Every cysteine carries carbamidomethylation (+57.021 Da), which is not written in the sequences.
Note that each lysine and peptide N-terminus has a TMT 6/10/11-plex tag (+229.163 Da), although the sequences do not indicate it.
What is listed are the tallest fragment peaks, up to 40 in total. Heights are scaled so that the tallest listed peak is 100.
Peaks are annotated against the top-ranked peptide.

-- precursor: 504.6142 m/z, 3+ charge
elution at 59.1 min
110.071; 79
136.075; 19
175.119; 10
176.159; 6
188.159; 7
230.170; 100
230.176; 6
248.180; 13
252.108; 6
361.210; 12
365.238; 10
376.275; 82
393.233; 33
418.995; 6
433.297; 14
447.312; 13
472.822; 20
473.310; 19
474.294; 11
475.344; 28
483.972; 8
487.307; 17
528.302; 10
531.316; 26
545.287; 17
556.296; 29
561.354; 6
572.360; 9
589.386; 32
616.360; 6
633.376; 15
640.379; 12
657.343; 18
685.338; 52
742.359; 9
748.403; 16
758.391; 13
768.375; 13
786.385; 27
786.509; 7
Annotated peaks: 376.275 -> y1 +K; 475.344 -> y2 +V; 589.386 -> y3 +N; 393.233 -> b1 +Y; 556.296 -> b2 +Y; 685.338 -> b3 +E; 786.385 -> b4 +T; 572.360 -> y3-NH3; 768.375 -> b4-H2O; 365.238 -> a1; 528.302 -> a2; 657.343 -> a3; 758.391 -> a4; 252.108 -> int HN; 110.071 -> imm(H); 136.075 -> imm(Y); 230.170 -> tag ion
Proposed peptide: YYETHNVK [99%]
Monoisotopic mass: 1510.8186 Da; Matched intensity: 67%; Backbone bonds with an ion: 7 of 7; Observed mass: 1510.821 Da; Stretches of unproven order: none

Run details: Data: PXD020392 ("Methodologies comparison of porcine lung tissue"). The sample material stems from Sus scrofa domesticus. The sample: material: lung tissue; tmt mix: control and hydrogen sulfide inhalation lung samples; fraction: fraction 4. Digestion enzyme: trypsin. Fragmentation by HCD; spectra measured on Orbitrap Fusion Lumos.